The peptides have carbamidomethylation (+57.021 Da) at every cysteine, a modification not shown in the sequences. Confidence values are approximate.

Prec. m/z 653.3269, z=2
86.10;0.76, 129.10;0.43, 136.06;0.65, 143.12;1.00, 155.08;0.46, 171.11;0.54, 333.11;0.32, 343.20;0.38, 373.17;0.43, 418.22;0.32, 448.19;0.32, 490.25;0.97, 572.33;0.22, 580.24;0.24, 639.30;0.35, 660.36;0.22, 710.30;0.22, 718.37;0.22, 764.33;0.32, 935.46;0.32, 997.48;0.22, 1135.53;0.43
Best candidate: AVAESGMGIVEDK, 0.90
Explained intensity: 44%
Backbone bonds with an ion: 4 of 12
Neutral mass: 1304.639 Da
Ions assigned:
m/z 86.10: L/I immonium
m/z 143.12: a2
m/z 373.17: y3-H2O
m/z 490.25: y4
m/z 660.36: y6
m/z 935.46: y9
m/z 1135.53: y11

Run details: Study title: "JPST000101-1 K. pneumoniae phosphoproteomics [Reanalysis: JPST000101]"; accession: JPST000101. Biological source: Klebsiella pneumoniae. Sample conditions: extract: phosphopeptide enrichment. The protease used was trypsin. Recorded on TripleTOF 5600.